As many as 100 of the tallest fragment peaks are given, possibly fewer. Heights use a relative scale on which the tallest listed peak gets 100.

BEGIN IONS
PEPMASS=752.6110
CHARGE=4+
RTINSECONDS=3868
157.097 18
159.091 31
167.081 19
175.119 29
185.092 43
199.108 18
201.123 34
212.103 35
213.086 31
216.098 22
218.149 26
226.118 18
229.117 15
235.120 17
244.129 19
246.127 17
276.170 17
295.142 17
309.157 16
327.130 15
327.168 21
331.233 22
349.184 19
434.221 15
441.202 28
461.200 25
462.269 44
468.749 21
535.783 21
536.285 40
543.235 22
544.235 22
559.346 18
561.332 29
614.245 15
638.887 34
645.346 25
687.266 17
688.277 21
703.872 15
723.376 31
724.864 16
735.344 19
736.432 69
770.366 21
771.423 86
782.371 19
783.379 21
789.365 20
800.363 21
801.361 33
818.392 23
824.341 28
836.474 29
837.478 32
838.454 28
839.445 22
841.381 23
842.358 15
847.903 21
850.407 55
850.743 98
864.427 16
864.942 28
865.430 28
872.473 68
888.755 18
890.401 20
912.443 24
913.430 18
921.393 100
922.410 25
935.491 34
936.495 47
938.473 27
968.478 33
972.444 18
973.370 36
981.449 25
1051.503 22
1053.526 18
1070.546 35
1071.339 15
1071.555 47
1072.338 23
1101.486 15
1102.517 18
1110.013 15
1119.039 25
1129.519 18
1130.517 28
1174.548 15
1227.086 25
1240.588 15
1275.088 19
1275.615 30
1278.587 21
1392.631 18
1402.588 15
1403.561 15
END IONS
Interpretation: AATTNPSQGEDLKMDEGN(deam)FKTPDIDLAK (confidence 80%); else something else (confidence 20%)
Ion assignments: 218.15 y2, 331.23 y3, 559.35 y5, 771.42 y7, 872.47 y8, 724.86 y13²⁺, 782.37 y14²⁺, 847.90 y15²⁺, 968.48 y17²⁺, 1119.04 y20²⁺, 1275.09 y23²⁺, 850.41 y23³⁺, 244.13 b3, 201.12 y2-NH3, 1174.55 y21-NH3²⁺, 226.12 b3-H2O, 327.17 b4-H2O, 441.20 b5-H2O, 1110.01 b21-H2O²⁺, 614.25 internal PSQGED, 850.74 y23³⁺ 13C

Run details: Derived from Mus musculus. The peptides come from proteins digested with trypsin. Setup: Orbitrap Fusion Lumos, HCD.